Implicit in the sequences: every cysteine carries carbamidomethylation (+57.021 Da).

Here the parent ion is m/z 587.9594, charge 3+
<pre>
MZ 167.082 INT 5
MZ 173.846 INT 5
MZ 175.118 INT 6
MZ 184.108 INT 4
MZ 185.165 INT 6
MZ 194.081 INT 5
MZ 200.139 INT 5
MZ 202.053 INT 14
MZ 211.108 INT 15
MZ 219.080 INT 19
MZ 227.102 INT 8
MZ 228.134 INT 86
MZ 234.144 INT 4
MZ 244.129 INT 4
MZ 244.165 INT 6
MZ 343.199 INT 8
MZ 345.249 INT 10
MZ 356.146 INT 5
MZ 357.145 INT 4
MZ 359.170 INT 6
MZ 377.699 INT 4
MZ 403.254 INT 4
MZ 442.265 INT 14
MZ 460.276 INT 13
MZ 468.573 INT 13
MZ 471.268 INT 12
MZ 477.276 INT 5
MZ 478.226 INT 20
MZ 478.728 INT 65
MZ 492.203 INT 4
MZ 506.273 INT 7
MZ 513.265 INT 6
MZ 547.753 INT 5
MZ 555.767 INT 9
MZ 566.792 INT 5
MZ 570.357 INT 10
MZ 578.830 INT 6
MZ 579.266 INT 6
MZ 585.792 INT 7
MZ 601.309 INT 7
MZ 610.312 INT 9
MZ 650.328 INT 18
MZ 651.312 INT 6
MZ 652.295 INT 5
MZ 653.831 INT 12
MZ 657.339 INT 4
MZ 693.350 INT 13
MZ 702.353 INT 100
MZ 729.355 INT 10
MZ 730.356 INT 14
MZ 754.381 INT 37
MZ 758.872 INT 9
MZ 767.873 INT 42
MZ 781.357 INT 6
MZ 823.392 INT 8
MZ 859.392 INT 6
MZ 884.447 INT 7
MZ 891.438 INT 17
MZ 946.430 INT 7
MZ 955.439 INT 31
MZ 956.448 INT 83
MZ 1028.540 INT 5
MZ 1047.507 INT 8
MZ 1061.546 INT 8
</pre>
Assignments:
mz,ion
702.353,y14++
228.134,b2+
767.873,y15++
754.381,y7+
891.438,y8+
211.108,b2-NH3+
468.573,y14+++
693.350,y14-H2O++
653.831,y13++
758.872,y15-H2O++
610.312,y12++
823.392,y16-NH3++
1061.546,y10+
601.309,y12-H2O++
513.265,int. PSSAGL
359.170,b3+
200.139,a2+
566.792,y11++
377.699,y7++
234.144,y2+
Rank 1: VQMPSSAGLHPTGHQSK (very high, 99%)
Formula: C74H120N24O24S
Theoretical neutral mass: 1760.8628 Da
Precursor error: -3.6 ppm
Share of listed intensity explained: 45%
Bonds covered: 9 of 16
Residues whose order the peaks leave open: V1-Q2, G8-L9, P11-Q15, S16-K17

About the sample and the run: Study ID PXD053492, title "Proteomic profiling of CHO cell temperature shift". Sample organism: Cricetulus griseus. Conditions of this sample: strain: CHO-K1 (monoclonal antibody producing); material: cells; medium: SFM-II; treatment: 37 °C (no shift). Cleaved with trypsin. Fragmentation: HCD; instrument: Orbitrap Eclipse.